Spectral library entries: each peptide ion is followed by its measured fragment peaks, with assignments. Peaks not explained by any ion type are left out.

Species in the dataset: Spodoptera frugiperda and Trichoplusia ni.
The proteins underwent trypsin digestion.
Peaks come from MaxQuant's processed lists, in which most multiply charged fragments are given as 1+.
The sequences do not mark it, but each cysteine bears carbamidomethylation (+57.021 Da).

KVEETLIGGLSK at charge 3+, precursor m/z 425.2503
(129.102, 92) <y1-H2O>;(130.087, 40) <y1-NH3>;(147.113, 59) <y1>;(200.175, 8) <a2>
(211.144, 16) <b2-NH3>;(216.134, 28) <y2-H2O>;(228.135, 28) <int IGG>;(234.145, 95) <y2>
(315.167, 14) <int GGLS>;(342.129, 10) <int EET-H2O>;(347.230, 9) <y3>;(360.140, 12) <int EET>
(404.251, 14) <y4>;(461.273, 100) <y5>;(486.257, 9) <b4>;(569.294, 24) <b5-H2O>
(574.357, 35) <y6>;(587.304, 26) <b5>;(672.394, 9) <a6>;(682.377, 11) <b6-H2O>
(700.389, 18) <b6>
Est. probability: 99%

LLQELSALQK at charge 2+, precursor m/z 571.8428
(129.102, 37) <y1-H2O>;(130.086, 20) <y1-NH3>;(147.113, 33) <y1>;(199.180, 100) <a2>
(227.175, 23) <b2>;(254.148, 10) <int LSA-H2O>;(257.160, 15) <y2-H2O>;(258.145, 26) <y2-NH3>
(272.159, 9) <int LSA>;(275.171, 24) <y2>;(371.191, 12) <int LQE>;(388.255, 17) <y3>
(459.293, 17) <y4>;(546.325, 37) <y5>;(659.407, 26) <y6>;(788.450, 28) <y7>
(898.497, 35) <y8-H2O>;(899.483, 24) <y8-NH3>;(916.509, 16) <y8>
Est. probability: 99%

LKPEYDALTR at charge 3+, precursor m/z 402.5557
(136.076, 100) <Imm-Y>;(158.092, 11) <y1-NH3>;(175.119, 49) <y1>;(242.186, 5) <b2>
(259.140, 15) <y2-NH3>;(276.167, 48) <y2>;(389.250, 39) <y3>;(390.168, 7) <int PEY>
(460.288, 42) <y4>;(505.193, 22) <int PEYD>;(575.314, 21) <y5>;(614.323, 6) <b5-NH3>
(738.377, 11) <y6>;(849.411, 4) <y7-H2O>;(867.421, 9) <y7>;(964.473, 9) <y8>
Est. probability: 99%

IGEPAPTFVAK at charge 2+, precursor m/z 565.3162
(120.081, 11) <Imm-F>;(129.102, 8) <y1-H2O>;(130.086, 5) <y1-NH3>;(141.102, 29) <int PA-CO>
(143.118, 9) <a2>;(147.113, 12) <y1>;(159.077, 3) <int GE-CO>;(169.097, 25) <int PA>
(171.113, 60) <b2>;(181.097, 8) <int PT-H2O>;(187.071, 12) <int GE>;(199.108, 7) <int PT>
(200.139, 3) <y2-H2O>;(201.123, 5) <y2-NH3>;(209.092, 4) <int EP-H2O>;(218.150, 11) <y2>
(227.102, 3) <int EP>;(272.160, 7) <a3>;(284.126, 6) <int GEP>;(300.154, 11) <b3>
(317.218, 9) <y3>;(318.182, 3) <int FVA>;(328.166, 11) <int PTF-H2O>;(346.176, 17) <int PTF>
(367.195, 6) <int PAPT>;(445.245, 17) <int PTFV>;(464.288, 10) <y4>;(514.267, 10) <int PAPTF>
(516.283, 11) <int PTFVA>;(613.335, 12) <int PAPTFV>;(644.378, 4) <y6-H2O>;(662.387, 100) <y6>
(733.424, 17) <y7>;(830.476, 56) <y8>;(1016.539, 13) <y10>
Est. probability: 99%

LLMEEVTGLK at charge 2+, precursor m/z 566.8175
(129.102, 8) <y1-H2O>;(130.086, 5) <y1-NH3>;(147.113, 12) <y1>;(173.129, 2) <int VT-CO>
(183.113, 3) <int VT-H2O>;(199.181, 100) <a2>;(201.123, 12) <int VT>;(217.137, 7) <int LM-CO>
(227.175, 36) <b2>;(229.118, 16) <int EV>;(233.095, 7) <int ME-CO>;(245.132, 3) <int LM>
(259.093, 5) <int EE>;(260.197, 4) <y2>;(261.090, 12) <int ME>;(317.218, 19) <y3>
(358.161, 3) <int EEV>;(387.188, 2) <int EVTG>;(390.133, 12) <int MEE>;(400.257, 1) <y4-H2O>
(418.266, 29) <y4>;(489.201, 3) <int MEEV>;(503.217, 1) <int LMEE>;(517.335, 13) <y5>
(628.367, 2) <y6-H2O>;(646.376, 18) <y6>;(757.408, 5) <y7-H2O>;(775.419, 30) <y7>
(888.453, 3) <y8-H2O>;(906.459, 59) <y8>;(1019.544, 11) <y9>
Est. probability: 99%

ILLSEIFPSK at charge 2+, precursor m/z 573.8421
(120.081, 14) <Imm-F>;(129.102, 12) <y1-H2O>;(130.086, 5) <y1-NH3>;(147.113, 13) <y1>
(157.097, 2) <int PS-CO>;(173.129, 3) <int LS-CO>;(183.113, 7) <int LS-H2O>;(185.092, 5) <int PS>
(199.180, 98) <a2>;(201.124, 9) <int LS>;(215.139, 2) <int EI-CO>;(216.134, 4) <y2-H2O>
(217.082, 8) <int SE>;(227.175, 51) <b2>;(233.165, 4) <int IF-CO>;(234.145, 13) <y2>
(243.135, 3) <int EI>;(245.129, 3) <int FP>;(261.159, 5) <int IF>;(312.155, 11) <int LSE-H2O>
(313.186, 9) <y3-H2O>;(330.166, 23) <int LSE>;(331.198, 100) <y3>;(443.250, 9) <int LLSE>
(460.258, 5) <y4-H2O>;(477.236, 7) <int SEIF>;(478.267, 30) <y4>;(591.348, 8) <y5>
(720.387, 6) <y6>;(807.423, 27) <y7>;(920.508, 29) <y8>;(1033.593, 7) <y9>
Est. probability: 99%